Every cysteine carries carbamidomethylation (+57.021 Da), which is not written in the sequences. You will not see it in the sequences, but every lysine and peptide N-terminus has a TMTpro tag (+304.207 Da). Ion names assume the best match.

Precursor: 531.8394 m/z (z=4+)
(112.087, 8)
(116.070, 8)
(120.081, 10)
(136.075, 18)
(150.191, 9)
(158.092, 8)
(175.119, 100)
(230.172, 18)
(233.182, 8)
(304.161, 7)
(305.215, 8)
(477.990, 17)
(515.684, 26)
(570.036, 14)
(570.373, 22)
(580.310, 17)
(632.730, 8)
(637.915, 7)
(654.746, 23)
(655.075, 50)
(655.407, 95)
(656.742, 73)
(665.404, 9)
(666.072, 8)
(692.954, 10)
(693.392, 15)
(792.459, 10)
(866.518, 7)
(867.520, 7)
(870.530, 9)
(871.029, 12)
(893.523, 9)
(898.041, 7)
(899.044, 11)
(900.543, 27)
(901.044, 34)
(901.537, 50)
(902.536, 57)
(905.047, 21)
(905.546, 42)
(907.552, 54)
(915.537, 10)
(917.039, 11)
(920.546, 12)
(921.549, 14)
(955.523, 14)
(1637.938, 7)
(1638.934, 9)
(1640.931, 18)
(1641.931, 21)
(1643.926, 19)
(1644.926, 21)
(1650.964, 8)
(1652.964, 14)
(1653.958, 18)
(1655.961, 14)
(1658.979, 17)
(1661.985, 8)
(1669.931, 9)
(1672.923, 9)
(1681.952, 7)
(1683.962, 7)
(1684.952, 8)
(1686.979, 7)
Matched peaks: y1 +R = 175.119, y2 +E = 304.161, y4 +YI = 580.310, y5 +I = 693.392, y6 +V = 792.459, y7 +Y = 955.523, b4³⁺ = 477.990, b5³⁺ +I = 515.684, b6³⁺ +Y = 570.036, y1-NH3 = 158.092, immonium R-NH3 = 112.087, immonium Y = 136.075, intact tag = 305.215, b6³⁺ isotope = 570.373
Candidate sequences:
  KKYVIYIER (99%)
PTMs: only the fixed ones | Precursor mass error: -0.2 ppm | Intensity explained: 23% | Backbone bonds with an ion: 7 of 8 | Order not shown by the fragments: K1-K2

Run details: Taxon: Homo sapiens. Cell lysis in 8 M urea/EPPS, reduction (TCEP), alkylation (iodoacetamide), chloroform-methanol precipitation, Lys-C/trypsin digestion, TMTpro/TMTproD labelling with bridge channel, pooling, Sep-Pak desalting; Orbitrap Exploris 480 / Eclipse LC-MS/MS. Sample conditions: material: cells. The digest was prepared with trypsin. How were the ions fragmented? By HCD.